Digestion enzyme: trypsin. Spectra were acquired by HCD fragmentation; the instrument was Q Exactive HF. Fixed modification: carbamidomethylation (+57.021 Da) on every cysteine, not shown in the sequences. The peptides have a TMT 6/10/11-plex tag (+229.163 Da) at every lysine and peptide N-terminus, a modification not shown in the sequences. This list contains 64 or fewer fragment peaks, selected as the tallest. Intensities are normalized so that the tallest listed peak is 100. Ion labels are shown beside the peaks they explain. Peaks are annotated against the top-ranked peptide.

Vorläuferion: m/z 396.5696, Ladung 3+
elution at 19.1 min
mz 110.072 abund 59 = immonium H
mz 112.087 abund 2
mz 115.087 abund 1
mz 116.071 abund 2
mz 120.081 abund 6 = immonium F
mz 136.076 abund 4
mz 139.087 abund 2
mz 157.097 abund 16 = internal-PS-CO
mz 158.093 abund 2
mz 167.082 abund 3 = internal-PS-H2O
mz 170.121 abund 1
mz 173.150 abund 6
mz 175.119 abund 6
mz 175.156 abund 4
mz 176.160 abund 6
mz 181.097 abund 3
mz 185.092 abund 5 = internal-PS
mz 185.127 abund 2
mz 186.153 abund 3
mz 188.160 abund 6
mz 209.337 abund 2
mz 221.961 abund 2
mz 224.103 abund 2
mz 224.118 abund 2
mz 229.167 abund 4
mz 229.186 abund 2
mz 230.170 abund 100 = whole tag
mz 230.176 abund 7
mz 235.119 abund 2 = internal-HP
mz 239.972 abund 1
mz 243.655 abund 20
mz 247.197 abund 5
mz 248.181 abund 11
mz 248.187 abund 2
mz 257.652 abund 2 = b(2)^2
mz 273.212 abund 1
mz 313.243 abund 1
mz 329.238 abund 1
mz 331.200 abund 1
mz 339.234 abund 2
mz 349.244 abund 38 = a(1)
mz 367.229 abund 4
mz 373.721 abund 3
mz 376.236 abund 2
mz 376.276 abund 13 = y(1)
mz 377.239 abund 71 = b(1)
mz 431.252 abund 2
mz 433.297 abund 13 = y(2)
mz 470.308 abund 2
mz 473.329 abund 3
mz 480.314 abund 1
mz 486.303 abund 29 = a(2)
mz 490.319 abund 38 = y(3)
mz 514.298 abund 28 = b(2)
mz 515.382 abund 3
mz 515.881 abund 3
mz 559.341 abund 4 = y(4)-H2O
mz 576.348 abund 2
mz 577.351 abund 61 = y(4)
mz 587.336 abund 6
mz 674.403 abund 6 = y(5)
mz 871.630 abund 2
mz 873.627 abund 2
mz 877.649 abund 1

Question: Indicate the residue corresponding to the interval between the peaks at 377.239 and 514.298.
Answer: The gap equals 137.059 and corresponds to histidine (H), which has a residue mass of 137.059.

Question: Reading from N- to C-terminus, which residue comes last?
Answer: K, lysine.

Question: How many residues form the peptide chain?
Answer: Peptide length = 7 residues.

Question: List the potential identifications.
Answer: FHPSGGK
Conf.: 0.99
Alternatives: none found

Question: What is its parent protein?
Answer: Transmembrane protein 187 (TMEM187, Q14656), residues 253 to 259.